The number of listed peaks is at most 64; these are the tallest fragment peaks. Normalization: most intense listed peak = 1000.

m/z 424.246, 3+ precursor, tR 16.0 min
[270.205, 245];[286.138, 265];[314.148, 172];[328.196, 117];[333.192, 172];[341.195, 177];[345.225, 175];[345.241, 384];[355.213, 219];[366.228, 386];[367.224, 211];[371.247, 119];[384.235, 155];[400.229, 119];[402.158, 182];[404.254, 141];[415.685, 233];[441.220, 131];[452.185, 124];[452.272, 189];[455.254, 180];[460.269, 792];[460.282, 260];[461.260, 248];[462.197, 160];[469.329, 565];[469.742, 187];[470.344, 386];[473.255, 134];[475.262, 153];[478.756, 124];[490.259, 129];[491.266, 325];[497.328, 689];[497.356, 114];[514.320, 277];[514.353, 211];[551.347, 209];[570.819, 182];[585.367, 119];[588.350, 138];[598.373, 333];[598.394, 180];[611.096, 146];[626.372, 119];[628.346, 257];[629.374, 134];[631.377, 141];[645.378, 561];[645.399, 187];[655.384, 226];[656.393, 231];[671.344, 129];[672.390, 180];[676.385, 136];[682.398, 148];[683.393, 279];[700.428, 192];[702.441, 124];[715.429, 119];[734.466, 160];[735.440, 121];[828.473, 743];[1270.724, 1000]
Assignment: LRNLEGKDLGR (confidence 0.99)
Modified residues: none
Formula: C53H95N19O17
Bonds covered: 5 of 10
Source protein: Probable nucleolar protein 5-2 (NOP5-2, Q9MAB3)
Position in protein: 394-404
Precursor neutral mass: 1269.716 Da
Order not fixed by the main ion series: L1-N3, K7-D8, L9-R11
Fragment annotation:
| m/z | ion |
|---|---|
| 345.225 | y3 |
| 588.350 | y5 |
| 645.378 | y6 |
| 384.235 | b3 |
| 497.328 | b4 |
| 626.372 | b5 |
| 683.393 | b6 |
| 328.196 | y3-NH3 |
| 628.346 | y6-NH3 |
| 570.819 | y10-NH3^2+ |
| 366.228 | b3-H2O |
| 333.192 | b6-H2O^2+ |
| 455.254 | b8-NH3^2+ |
| 469.329 | a4 |
| 598.373 | a5 |

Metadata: Source species: Arabidopsis thaliana. Conditions of this sample: material: seedlings; time: 10 days; extract: anti-GFP immunoprecipitation. Proteolytic enzyme: trypsin. The peptide ions were fragmented by CID; the mass spectrometer was timsTOF Pro.